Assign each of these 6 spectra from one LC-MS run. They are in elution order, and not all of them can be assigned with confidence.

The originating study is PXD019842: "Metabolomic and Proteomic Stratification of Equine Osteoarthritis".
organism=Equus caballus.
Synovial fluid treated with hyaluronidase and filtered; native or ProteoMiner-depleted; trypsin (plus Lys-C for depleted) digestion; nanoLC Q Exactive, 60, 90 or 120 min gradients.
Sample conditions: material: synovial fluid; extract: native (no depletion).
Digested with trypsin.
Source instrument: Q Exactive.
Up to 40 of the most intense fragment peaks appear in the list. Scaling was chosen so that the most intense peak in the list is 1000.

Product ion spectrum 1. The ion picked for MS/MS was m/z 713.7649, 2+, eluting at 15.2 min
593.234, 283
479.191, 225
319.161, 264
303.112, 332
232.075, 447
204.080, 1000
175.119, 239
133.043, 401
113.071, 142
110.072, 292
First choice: C[+57.0215]AADESAENC[+57.0215]D[+57.0215]K
Certainty: outside chance, 35%
Lower-ranked matches: something unlisted, favoured, 65%
Observed mass: 1425.515 Da
Peak identities:
319.16 y2
479.19 y3
593.23 y4
232.08 b2
303.11 b3
133.04 a1
204.08 a2

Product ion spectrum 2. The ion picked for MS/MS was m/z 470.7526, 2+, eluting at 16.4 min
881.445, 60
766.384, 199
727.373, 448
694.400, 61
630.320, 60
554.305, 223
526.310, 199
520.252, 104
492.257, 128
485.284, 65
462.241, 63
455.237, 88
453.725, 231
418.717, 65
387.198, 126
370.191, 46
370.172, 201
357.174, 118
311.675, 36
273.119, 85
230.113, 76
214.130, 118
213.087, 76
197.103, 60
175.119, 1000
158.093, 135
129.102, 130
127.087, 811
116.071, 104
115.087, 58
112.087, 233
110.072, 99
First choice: [+57.0215]-RPSGVPDR
Certainty: probable, 90%
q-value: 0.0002
Observed mass: 939.491 Da
Peak identities:
175.12 y1
387.20 y3
630.32 y6
727.37 y7
214.13 b1
455.24 b4
554.31 b5
766.38 b7
158.09 y1-NH3
273.12 y2-NH3
370.17 y3-NH3
526.31 a5
462.24 prec-NH3++
213.09 internal PD
112.09 imm. R-NH3

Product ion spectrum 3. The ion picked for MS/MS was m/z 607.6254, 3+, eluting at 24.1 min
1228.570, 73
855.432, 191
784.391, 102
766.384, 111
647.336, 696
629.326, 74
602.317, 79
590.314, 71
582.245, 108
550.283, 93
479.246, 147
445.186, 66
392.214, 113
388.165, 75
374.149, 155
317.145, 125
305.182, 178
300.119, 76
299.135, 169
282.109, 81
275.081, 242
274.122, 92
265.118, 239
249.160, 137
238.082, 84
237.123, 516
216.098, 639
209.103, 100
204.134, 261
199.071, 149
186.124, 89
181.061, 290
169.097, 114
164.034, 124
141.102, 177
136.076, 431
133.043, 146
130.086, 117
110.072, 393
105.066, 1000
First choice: unassigned
Observed mass: 1819.854 Da

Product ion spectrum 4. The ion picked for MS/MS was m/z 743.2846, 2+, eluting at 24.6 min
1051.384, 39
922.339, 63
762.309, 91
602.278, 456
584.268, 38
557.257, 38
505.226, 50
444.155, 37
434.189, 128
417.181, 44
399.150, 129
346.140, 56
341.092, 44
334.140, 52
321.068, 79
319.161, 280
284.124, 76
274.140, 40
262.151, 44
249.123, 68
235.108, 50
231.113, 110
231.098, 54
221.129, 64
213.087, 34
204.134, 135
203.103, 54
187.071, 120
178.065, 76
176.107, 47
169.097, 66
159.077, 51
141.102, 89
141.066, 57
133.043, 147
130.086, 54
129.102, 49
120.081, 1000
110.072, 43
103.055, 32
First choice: ADFTEC[+57.0215]C[+57.0215]PADD[+57.0215]K
Certainty: uncertain, 60%
Lower-ranked matches: ADFTEC[+57.0215]C[+57.0215]PADDK[+57.0215], outside chance, 10%; something unlisted, outside chance, 30%
Observed mass: 1484.555 Da
Peak identities for the leading candidate:
319.16 y2
434.19 y3
505.23 y4
602.28 y5
762.31 y6
922.34 y7
1051.38 y8
187.07 b2
334.14 b3
129.10 y1-H2O
130.09 y1-NH3
584.27 y5-H2O
417.18 b4-H2O
159.08 a2
141.10 internal PA-CO
169.10 internal PA
203.10 internal TE-CO
213.09 internal TE-H2O
221.13 internal FT-CO
231.10 internal TE
231.11 internal FT-H2O
249.12 internal FT
284.12 internal PAD
321.07 internal C[+57.0215]C[+57.0215]
444.16 internal C[+57.0215]PAD
120.08 imm. F
133.04 imm. C(cam)

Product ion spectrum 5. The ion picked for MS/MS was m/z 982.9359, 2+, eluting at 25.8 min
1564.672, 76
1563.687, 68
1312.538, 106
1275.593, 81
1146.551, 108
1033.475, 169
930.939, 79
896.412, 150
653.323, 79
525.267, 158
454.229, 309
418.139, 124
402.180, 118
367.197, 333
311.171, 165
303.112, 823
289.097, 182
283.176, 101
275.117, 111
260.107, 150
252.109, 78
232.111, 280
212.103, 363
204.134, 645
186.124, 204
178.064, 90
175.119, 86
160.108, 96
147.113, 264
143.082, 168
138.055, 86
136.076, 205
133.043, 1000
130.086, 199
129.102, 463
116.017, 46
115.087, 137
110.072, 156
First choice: AAC[+57.0215]VC[+57.0215]QELHN[+0.9840]QQASYGK
Certainty: uncertain, 60%
Lower-ranked matches: AAC[+57.0215]VC[+57.0215]QELHNQ[+0.9840]QASYGK, uncertain, 40%
Observed mass: 1963.857 Da
Peak identities for the leading candidate:
147.11 y1
204.13 y2
367.20 y3
454.23 y4
525.27 y5
653.32 y6
896.41 y8
1033.48 y9
1146.55 y10
1275.59 y11
1563.69 y13
143.08 b2
303.11 b3
402.18 b4
1312.54 b11
129.10 y1-H2O
130.09 y1-NH3
186.12 y2-H2O
115.09 a2
275.12 a3
232.11 internal C[+57.0215]V-CO
260.11 internal C[+57.0215]V
289.10 internal C[+57.0215]Q
418.14 internal C[+57.0215]QE
110.07 imm. H
133.04 imm. C(cam)
136.08 imm. Y

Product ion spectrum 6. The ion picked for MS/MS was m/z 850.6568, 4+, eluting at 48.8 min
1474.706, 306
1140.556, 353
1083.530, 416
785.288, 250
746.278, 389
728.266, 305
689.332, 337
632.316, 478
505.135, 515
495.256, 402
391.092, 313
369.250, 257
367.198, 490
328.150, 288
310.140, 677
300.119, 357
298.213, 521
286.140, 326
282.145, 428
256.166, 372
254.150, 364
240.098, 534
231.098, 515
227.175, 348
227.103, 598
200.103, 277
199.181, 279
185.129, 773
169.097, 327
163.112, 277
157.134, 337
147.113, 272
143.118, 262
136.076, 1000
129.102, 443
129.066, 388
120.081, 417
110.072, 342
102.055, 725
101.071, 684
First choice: [+57.0215]-QLNC[+57.0215]DDPETEQAALLAVDYINSHIHQGYK
Certainty: outside chance, 15%
Lower-ranked matches: QLNC[+57.0215]DDPE[+57.0215]TEQAALLAVDYINSHIHQGYK, outside chance, 10%; QLNC[+57.0215]DDPETE[+57.0215]QAALLAVDYINSHIHQGYK, outside chance, 10%; something unlisted, favoured, 65%
Observed mass: 3398.598 Da
Peak identities for the leading candidate:
147.11 y1
367.20 y3
495.26 y4
632.32 y5
1083.53 y9
1474.71 y12
129.10 y1-H2O
282.15 b2-NH3
785.29 b6-H2O
256.17 internal AAL
286.14 internal AVD
298.21 internal ALL
310.14 internal PET-H2O
328.15 internal PET
369.25 internal AALL
391.09 internal C[+57.0215]DD
505.14 internal NC[+57.0215]DD
101.07 imm. Q
102.06 imm. E
110.07 imm. H
136.08 imm. Y